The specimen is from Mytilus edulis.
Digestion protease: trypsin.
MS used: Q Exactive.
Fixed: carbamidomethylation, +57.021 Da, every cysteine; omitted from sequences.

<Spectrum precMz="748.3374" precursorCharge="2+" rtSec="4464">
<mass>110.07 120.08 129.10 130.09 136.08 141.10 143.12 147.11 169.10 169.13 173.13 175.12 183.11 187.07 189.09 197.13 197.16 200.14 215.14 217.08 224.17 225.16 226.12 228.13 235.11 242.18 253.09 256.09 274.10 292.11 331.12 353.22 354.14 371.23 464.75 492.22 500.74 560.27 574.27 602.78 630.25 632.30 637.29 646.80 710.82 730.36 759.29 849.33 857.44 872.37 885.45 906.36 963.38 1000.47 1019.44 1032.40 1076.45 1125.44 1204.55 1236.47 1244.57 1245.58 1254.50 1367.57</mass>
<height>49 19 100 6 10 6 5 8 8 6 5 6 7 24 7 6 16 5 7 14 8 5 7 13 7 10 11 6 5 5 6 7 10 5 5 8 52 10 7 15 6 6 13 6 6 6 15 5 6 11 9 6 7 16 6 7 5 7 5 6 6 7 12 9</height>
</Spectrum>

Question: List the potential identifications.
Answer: KLEEFTHDFGSEG [99%]

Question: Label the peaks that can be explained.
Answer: imm(H) = 110.07 | imm(F) = 120.08 | y(2)-H2O = 187.07 | internal-SE-CO = 189.09 | internal-SE = 217.08 | b(2)-H2O = 224.17 | b(2)-NH3 = 225.16 | b(2) = 242.18 | internal-HD = 253.09 | y(3)-H2O = 274.10 | y(3) = 292.11 | y(4)-H2O = 331.12 | b(3)-H2O = 353.22 | internal-THD = 354.14 | b(3) = 371.23 | b(8)-NH3^2+ = 492.22 | b(8)^2+ = 500.74 | b(9)^2+ = 574.27 | b(10)^2+ = 602.78 | b(11)-H2O^2+ = 637.29 | b(12)^2+ = 710.82 | b(6)-H2O = 730.36 | y(8) = 849.33 | a(7) = 857.44 | b(7) = 885.45 | b(8) = 1000.47 | y(10) = 1125.44 | b(10) = 1204.55 | y(11)-H2O = 1236.47 | y(11) = 1254.50 | y(12) = 1367.57